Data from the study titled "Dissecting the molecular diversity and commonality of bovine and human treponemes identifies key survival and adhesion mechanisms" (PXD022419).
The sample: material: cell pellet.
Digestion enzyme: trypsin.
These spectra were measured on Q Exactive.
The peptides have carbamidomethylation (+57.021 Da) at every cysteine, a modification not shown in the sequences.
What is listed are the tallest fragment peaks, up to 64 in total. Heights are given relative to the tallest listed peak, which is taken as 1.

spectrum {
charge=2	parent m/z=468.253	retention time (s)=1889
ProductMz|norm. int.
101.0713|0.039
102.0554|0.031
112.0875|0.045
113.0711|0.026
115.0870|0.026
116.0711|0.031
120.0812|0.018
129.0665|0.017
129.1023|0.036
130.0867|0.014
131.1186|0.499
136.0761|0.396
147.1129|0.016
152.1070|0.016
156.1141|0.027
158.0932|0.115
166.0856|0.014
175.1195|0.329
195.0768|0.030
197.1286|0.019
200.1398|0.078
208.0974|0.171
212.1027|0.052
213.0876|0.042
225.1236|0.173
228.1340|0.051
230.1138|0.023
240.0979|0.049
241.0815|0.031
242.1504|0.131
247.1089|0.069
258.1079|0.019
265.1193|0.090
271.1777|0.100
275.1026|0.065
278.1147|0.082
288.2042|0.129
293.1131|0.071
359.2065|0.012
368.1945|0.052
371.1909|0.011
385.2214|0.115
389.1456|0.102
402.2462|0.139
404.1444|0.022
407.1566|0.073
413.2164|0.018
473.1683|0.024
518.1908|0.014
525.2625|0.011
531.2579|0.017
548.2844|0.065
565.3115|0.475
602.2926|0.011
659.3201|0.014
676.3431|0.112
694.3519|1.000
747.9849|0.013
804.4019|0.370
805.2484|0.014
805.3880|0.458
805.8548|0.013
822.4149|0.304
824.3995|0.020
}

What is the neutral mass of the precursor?
934.491 Da; that is (m/z − 1.00728) times 2.

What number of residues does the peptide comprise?
It contains 7 residues.

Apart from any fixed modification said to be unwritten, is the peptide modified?
Nope.

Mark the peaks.
175.1195 [y1 +R], 288.2042 [y2 +L], 402.2462 [y3 +N], 565.3115 [y4 +Y], 694.3519 [y5 +E], 822.4149 [y6 +Q], 242.1504 [b2 +LQ], 371.1909 [b3 +E], 158.0932 [y1-17], 271.1777 [y2-17], 385.2214 [y3-17], 548.2844 [y4-17], 676.3431 [y5-18], 804.4019 [y6-18], 805.3880 [y6-17], 225.1236 [b2-17], 200.1398 [int. NL-28], 228.1340 [int. NL], 230.1138 [int. QE-28], 240.0979 [int. QE-18], 258.1079 [int. QE], 265.1193 [int. EY-28], 275.1026 [int. EY-18], 278.1147 [int. YN], 293.1131 [int. EY], 389.1456 [int. EYN-18], 407.1566 [int. EYN], 101.0713 [Q immonium], 102.0554 [E immonium], 112.0875 [R-17 immonium], 136.0761 [Y immonium]

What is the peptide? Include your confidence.
LQEYNLR
Reliability: confident, 99%

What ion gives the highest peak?
The ion observed at m/z 694.3519 is y5. It represents the last 5 residues (EYNLR), charge 1+.